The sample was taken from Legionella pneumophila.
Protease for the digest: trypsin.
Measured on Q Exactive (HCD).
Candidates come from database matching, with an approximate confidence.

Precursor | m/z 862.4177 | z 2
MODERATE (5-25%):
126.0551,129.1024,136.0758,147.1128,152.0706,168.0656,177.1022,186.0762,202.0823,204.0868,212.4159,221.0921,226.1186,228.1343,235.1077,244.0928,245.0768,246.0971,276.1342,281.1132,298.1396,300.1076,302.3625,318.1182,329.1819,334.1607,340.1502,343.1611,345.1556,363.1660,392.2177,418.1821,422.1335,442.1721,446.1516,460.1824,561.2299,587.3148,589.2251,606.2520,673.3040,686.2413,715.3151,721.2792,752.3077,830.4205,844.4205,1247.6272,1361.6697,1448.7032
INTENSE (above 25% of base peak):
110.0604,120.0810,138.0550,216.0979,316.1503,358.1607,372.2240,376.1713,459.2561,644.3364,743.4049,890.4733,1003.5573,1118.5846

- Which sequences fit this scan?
  1. AGFSNEDIFVGGASPQK (prob. 0.99)

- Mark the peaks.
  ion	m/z
Imm-F	120.08
y1-H2O	129.10
y1	147.11
internal SN	202.08
internal GAS	216.10
internal PQ	226.12
internal FS	235.11
internal NE	244.09
internal ED	245.08
b3	276.13
internal EDI-H2O	340.15
b4-H2O	345.16
internal EDI	358.16
b4	363.17
y3	372.22
internal SNED	446.15
y4	459.26
b5-NH3	460.18
y6	587.31
b6-NH3	589.23
b6	606.25
y7	644.34
b7	721.28
y8	743.40
y9	890.47
y10	1003.56
y11	1118.58
y12	1247.63
y13	1361.67
y14	1448.70

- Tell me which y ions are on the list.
  y1, y3, y4, y6, y7, y8, y9, y10, y11, y12, y13 and y14.

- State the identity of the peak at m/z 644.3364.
  m/z 644.3364 is identified as y7, representing the last 7 residues (GGASPQK), charge 1+.

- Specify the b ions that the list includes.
  b3, b4, b6 and b7.

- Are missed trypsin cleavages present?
  Missed cleavages: none.